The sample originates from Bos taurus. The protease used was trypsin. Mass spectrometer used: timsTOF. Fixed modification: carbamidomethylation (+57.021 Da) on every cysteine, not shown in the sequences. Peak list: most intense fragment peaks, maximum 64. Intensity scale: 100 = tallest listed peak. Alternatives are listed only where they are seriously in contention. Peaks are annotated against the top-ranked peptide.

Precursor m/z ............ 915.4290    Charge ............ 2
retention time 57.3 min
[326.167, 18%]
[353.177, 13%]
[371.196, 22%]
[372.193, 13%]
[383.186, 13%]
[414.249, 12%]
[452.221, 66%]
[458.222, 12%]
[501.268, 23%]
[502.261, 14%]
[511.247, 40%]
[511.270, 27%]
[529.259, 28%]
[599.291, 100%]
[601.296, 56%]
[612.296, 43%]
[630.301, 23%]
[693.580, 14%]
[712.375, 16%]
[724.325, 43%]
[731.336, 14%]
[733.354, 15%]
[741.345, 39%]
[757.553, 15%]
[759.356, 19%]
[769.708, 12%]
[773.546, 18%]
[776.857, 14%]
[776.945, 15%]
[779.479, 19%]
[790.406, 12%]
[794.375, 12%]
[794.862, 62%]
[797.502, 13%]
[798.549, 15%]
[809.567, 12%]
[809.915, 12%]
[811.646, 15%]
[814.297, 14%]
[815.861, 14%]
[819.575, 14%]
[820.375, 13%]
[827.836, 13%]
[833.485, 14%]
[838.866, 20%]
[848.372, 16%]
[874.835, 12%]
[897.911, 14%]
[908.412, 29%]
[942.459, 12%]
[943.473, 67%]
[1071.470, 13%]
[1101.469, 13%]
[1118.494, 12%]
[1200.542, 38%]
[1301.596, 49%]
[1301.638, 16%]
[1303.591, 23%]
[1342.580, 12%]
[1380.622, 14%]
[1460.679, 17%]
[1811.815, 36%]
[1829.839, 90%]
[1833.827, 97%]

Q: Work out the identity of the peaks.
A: y3 +YNR 452.221 | y4 +F 599.291 | y5 +L 712.375 | y7 +TE 942.459 | y9 +EE 1200.542 | y10 +T 1301.596 | y13++ +QSA 794.375 | b3 +EIQ 371.196 | b4 +S 458.222 | b5 +A 529.259 | b6 +T 630.301 | b7 +E 759.356 | b10 +ETE 1118.494 | b3-H2O 353.177 | b5-H2O 511.247 | b6-H2O 612.296 | b7-H2O 741.345 | b10-NH3 1101.469 | a5 501.268 | prec 1829.839

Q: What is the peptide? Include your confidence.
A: EIQSATEETELFYNR
Estimated probability: 99%

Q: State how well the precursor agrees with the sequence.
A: The deviation from the calculated m/z of 915.4312 is -2.4 ppm.

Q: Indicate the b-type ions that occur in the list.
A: b3, b4, b5, b6, b7 and b10.

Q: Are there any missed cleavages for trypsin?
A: No site was missed.